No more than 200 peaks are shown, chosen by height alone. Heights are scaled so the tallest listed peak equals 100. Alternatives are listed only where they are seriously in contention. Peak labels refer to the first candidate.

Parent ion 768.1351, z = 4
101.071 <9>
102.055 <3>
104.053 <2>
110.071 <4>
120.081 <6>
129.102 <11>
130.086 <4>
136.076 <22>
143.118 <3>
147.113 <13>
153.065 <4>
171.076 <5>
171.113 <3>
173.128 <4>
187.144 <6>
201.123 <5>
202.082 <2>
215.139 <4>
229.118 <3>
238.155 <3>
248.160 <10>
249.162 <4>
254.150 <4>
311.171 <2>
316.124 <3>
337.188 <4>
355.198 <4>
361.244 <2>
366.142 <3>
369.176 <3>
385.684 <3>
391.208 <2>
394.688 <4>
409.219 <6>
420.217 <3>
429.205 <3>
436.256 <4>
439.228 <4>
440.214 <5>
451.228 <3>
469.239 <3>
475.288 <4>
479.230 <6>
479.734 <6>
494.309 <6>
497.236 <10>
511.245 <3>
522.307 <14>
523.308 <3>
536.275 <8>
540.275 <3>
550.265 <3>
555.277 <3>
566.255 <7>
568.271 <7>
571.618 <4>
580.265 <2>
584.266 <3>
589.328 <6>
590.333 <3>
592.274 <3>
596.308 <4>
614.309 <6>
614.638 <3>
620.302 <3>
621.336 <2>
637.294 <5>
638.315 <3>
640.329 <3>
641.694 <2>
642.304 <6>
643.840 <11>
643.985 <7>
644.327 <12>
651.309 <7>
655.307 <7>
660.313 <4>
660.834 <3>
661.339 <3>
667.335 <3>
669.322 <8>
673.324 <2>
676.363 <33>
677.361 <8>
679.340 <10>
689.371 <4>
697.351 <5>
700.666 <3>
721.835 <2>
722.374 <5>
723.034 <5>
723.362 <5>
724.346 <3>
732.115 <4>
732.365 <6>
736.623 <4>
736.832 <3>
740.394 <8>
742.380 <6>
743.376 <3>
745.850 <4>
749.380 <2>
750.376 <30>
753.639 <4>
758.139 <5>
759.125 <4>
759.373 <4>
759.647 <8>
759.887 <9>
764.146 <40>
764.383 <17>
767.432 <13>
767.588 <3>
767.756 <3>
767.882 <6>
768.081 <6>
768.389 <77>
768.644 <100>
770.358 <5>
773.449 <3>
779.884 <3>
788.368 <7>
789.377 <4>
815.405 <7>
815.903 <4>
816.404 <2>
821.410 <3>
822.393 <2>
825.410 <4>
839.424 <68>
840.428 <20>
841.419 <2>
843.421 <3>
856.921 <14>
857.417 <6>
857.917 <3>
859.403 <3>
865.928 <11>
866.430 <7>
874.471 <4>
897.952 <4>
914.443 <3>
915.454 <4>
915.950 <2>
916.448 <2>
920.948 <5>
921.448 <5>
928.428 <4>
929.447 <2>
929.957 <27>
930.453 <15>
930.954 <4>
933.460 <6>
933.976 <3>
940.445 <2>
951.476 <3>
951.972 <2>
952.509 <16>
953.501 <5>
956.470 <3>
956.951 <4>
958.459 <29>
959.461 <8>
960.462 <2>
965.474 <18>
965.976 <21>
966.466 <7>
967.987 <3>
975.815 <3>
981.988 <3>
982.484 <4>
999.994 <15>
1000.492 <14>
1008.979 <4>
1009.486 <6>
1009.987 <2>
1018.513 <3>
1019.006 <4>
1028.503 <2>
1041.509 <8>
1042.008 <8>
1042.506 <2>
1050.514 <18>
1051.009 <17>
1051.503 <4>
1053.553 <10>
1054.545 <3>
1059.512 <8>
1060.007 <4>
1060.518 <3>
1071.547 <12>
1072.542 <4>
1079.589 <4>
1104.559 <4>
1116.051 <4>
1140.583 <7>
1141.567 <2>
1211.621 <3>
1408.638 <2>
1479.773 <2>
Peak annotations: 147.113 (y1+ +K) | 248.160 (y2+ +T) | 361.244 (y3+ +I) | 475.288 (y4+ +N) | 589.328 (y5+ +N) | 676.363 (y6+ +S) | 839.424 (y7+ +Y) | 420.217 (y7++) | 952.509 (y8+ +L) | 1053.553 (y9+ +T) | 1140.583 (y10+ +S) | 1211.621 (y11+ +A) | 951.476 (y17++) | 999.994 (y18++ +P) | 933.460 (y25+++) | 171.113 (b2+ +GI) | 409.219 (b4+ +TH) | 522.307 (b5+ +I) | 742.380 (b7+ +GY) | 958.459 (b9+ +TD) | 479.734 (b9++) | 1071.547 (b10+ +L) | 536.275 (b10++) | 779.884 (b14++) | 815.405 (b15++ +A) | 865.928 (b16++ +T) | 929.957 (b17++ +Q) | 620.302 (b17+++) | 965.474 (b18++ +A) | 643.985 (b18+++) | 1008.979 (b19++ +S) | 1059.512 (b20++ +T) | 1116.051 (b21++ +L) | 129.102 (y1-H2O+) | 130.086 (y1-NH3+) | 821.410 (y7-H2O+) | 822.393 (y7-NH3+) | 661.339 (y12-H2O++) | 254.150 (b3-H2O+) | 391.208 (b4-H2O+) | 940.445 (b9-H2O+) | 856.921 (b16-H2O++) | 920.948 (b17-H2O++) | 956.470 (b18-H2O++) | 956.951 (b18-NH3++) | 1050.514 (b20-H2O++) | 143.118 (a2+) | 494.309 (a5+) | 187.144 (int IT-CO) | 201.123 (int DL-CO) | 202.082 (int SN) | 215.139 (int IT) | 229.118 (int DL) | 316.124 (int SNN) | 429.205 (int SNNI) | 660.313 (int PSRM[+15.9949]AT) | 101.071 (imm(Q)) | 104.053 (imm(M)) | 110.071 (imm(H)) | 136.076 (imm(Y)) | 249.162 (y2+ iso1) | 523.308 (b5+ iso1) | 590.333 (y5+ iso1) | 677.361 (y6+ iso1) | 815.903 (b15++ iso1) | 816.404 (b15++ iso2) | 840.428 (y7+ iso1) | 857.417 (b16-H2O++ iso1) | 857.917 (b16-H2O++ iso2) | 866.430 (b16++ iso1) | 921.448 (b17-H2O++ iso1) | 930.453 (b17++ iso1) | 930.954 (b17++ iso2) | 951.972 (y17++ iso1) | 959.461 (b9+ iso1) | 960.462 (b9+ iso2) | 965.976 (b18++ iso1) | 1000.492 (y18++ iso1) | 1009.486 (b19++ iso1) | 1009.987 (b19++ iso2) | 1051.009 (b20-H2O++ iso1) | 1051.503 (b20-H2O++ iso2) | 1060.007 (b20++ iso1) | 1060.518 (b20++ iso2) | 1072.542 (b10+ iso1)
Top candidate: GITHIGYTDLPSRM[+15.9949]ATQASTLYSNNITK
ID confidence: confident, 99%
Could also be: n/a
Modified residues: oxidation on M14 | Mass error: -4.0 ppm | Explained intensity: 48% | Backbone bonds with an ion: 22 of 27 | Order not shown by the fragments: G1-I2, G6-Y7, T8-D9, S12-M14

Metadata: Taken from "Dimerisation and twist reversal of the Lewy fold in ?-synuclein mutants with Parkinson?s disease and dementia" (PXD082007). The sample comes from Homo sapiens. Recorded for this sample: material: brain; extract: sarkosyl-insoluble fraction; method: label-free LC-MS/MS, Q Exactive Plus. The proteins had been digested by trypsin. Note that fragmentation was by HCD.